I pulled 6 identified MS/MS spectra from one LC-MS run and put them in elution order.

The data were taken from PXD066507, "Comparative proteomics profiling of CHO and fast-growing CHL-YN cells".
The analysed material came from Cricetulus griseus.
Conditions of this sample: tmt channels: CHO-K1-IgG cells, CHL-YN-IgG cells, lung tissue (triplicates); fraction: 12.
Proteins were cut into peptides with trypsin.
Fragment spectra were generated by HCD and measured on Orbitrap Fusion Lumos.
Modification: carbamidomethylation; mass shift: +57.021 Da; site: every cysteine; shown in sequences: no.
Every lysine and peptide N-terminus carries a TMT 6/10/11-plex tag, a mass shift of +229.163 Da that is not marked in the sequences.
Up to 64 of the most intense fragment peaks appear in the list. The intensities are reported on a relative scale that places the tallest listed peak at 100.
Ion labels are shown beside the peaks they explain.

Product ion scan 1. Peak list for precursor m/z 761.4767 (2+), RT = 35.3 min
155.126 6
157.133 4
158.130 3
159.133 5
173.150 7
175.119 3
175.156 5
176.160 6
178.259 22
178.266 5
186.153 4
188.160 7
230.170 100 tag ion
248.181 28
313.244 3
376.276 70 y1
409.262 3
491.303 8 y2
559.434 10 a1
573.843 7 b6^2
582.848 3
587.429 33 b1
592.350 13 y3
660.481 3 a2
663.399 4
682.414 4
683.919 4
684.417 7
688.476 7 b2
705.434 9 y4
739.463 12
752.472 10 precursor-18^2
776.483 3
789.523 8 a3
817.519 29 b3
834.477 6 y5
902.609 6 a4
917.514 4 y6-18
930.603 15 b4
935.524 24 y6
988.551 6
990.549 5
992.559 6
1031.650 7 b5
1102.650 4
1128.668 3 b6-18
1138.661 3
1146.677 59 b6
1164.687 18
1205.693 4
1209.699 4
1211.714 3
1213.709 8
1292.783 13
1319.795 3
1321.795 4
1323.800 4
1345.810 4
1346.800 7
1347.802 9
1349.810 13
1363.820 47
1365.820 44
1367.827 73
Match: KTEITDK (0.99)
Share of listed intensity explained: 51% | Organism: Cricetulus griseus | Precursor neutral mass: 1520.939 Da

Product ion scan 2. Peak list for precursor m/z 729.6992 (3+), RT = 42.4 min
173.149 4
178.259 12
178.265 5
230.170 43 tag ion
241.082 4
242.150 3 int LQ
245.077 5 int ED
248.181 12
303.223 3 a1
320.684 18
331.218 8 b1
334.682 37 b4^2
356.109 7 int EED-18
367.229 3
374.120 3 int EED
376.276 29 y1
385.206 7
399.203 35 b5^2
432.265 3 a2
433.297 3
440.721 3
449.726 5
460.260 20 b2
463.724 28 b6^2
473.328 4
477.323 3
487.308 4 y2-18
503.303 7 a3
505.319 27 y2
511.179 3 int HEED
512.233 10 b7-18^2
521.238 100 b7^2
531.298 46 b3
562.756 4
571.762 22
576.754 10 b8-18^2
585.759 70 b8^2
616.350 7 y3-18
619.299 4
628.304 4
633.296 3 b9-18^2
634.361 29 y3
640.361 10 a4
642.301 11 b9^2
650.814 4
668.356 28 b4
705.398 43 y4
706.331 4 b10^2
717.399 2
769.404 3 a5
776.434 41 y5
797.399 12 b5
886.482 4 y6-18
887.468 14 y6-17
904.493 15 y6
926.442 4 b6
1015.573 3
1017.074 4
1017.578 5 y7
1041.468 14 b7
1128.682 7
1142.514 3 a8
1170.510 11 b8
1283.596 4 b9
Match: TEAHEEDELQAAEEK (0.99)
Share of listed intensity explained: 85% | Organism: Cricetulus griseus | Precursor neutral mass: 2186.076 Da

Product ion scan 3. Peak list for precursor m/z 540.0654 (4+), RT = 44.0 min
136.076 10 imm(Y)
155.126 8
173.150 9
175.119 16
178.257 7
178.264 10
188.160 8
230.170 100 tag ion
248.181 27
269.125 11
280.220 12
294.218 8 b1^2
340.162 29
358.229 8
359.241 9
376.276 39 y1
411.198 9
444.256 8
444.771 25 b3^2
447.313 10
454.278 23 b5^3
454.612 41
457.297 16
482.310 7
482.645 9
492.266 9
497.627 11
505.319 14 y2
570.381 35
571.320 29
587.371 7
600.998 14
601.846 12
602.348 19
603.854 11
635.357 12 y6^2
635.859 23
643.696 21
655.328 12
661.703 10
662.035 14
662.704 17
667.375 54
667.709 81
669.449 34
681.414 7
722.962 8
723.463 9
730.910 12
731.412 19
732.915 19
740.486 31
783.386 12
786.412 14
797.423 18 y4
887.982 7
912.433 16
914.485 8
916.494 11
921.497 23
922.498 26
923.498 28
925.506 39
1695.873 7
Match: KWDKDEYEK (0.90)
Share of listed intensity explained: 21% | Organism: Cricetulus griseus | Precursor neutral mass: 2156.232 Da

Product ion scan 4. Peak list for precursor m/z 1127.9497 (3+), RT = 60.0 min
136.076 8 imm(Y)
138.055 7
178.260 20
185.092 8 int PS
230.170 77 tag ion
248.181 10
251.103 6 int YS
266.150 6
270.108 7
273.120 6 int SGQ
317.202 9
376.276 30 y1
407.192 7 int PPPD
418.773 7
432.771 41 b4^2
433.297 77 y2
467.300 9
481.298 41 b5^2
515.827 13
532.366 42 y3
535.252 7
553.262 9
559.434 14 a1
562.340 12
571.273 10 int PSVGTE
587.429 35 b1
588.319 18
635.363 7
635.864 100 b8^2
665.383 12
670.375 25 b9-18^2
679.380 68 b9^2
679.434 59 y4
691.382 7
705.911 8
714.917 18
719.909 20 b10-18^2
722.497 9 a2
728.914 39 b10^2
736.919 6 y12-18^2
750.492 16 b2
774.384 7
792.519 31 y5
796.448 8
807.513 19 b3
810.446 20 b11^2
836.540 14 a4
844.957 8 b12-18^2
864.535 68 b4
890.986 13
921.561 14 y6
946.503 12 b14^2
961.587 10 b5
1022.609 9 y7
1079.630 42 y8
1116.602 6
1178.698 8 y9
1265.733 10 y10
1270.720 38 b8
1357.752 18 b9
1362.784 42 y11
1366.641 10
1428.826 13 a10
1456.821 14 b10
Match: KYGGPPPDSVYSGQQPSVGTEIFVGK (0.99)
Share of listed intensity explained: 83% | Precursor neutral mass: 3380.827 Da
Probably co-isolated: SVGDGETVEFDVVEGEK [z=2] - y3 = 562.340, b4 = 588.319, y4 = 691.382, b6 = 774.384

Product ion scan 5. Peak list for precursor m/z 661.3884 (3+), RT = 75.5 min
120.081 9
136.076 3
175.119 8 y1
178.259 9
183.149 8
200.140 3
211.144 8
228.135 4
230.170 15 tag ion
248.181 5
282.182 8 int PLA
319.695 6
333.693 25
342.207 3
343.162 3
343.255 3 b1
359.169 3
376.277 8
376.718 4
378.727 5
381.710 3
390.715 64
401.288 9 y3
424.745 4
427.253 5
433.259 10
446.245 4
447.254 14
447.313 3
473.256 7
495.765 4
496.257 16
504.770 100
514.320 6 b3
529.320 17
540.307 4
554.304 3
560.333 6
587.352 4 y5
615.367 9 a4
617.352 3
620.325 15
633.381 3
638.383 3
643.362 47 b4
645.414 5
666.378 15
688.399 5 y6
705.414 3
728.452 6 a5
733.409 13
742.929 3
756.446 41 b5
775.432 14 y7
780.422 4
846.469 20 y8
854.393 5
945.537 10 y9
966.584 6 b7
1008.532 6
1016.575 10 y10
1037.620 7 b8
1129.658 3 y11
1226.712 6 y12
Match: LGNELPLAVASTADLIR (0.99)
Share of listed intensity explained: 35% | Precursor neutral mass: 1981.143 Da

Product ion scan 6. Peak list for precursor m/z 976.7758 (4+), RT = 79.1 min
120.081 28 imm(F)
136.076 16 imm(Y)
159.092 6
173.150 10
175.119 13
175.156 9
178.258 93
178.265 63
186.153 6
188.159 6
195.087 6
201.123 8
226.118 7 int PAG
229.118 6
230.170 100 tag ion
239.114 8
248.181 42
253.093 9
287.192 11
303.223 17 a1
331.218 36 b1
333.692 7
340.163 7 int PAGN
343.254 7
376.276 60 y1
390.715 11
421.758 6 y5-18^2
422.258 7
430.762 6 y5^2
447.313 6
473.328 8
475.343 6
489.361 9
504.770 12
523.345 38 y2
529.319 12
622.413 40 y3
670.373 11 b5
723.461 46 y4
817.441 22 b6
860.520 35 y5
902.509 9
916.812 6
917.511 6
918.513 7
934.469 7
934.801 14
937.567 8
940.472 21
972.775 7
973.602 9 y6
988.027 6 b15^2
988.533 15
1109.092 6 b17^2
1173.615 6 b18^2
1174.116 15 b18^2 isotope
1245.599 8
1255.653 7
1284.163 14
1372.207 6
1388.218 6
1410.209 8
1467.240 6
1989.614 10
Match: TPAGNFVTLEEGKGDLEEYGHDLLHTVFK (0.90)
Share of listed intensity explained: 49% | Precursor neutral mass: 3903.074 Da